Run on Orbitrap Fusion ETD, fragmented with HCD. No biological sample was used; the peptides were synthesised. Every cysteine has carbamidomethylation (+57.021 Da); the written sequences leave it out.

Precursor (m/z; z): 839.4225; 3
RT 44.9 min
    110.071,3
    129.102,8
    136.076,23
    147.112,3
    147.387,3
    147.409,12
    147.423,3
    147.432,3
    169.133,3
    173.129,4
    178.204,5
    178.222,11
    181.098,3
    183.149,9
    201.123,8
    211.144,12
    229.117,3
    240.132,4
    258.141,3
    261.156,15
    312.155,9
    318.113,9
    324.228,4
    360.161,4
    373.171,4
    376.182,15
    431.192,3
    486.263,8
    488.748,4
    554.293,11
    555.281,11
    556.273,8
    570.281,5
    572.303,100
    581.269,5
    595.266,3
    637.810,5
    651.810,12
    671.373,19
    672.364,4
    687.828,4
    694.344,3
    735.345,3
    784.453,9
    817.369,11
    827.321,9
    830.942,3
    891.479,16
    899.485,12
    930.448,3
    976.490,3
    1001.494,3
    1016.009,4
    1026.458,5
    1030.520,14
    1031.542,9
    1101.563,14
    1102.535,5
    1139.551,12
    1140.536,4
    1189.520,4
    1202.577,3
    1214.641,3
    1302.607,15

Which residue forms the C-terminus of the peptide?
Lysine (K)

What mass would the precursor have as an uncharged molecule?
2515.246 Da, which is the difference m/z − 1.00728 multiplied by 3.

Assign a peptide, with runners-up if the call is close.
ISGLDPHQQYYIAMDIVPVDNK, 0.99

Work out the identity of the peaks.
y1 at 147.112, y2 at 261.156, y3 at 376.182, y5 at 572.303, y6 at 671.373, y7 at 784.453, y8 at 899.485, y9 at 1030.520, y10 at 1101.563, y11 at 1214.641, y17++ at 1016.009, b2 at 201.123, b3 at 258.141, b5 at 486.263, b9 at 976.490, b9++ at 488.748, b10 at 1139.551, b10++ at 570.281, b11 at 1302.607, b11++ at 651.810, y1-H2O at 129.102, y5-H2O at 554.293, y5-NH3 at 555.281, b3-H2O at 240.132, b13-NH3++ at 735.345, a2 at 173.129, internal LD at 229.117, internal PVD at 312.155, internal AMD at 318.113, internal MDI at 360.161, internal SGLD at 373.171, internal IAMD at 431.192, internal PHQQYY at 817.369, immonium H at 110.071, immonium Y at 136.076, b10 isotope at 1140.536

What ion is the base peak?
The ion y5 accounts for m/z 572.303: the last 5 residues (PVDNK), charge 1+.

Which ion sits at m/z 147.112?
m/z 147.112 is labelled y1, which refers to the last residue (K), charge 1+.

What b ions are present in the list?
b2, b3, b5, b9, b10 and b11.

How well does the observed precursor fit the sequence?
The calculated m/z equals 839.4212; accordingly, the error equals +1.6 ppm.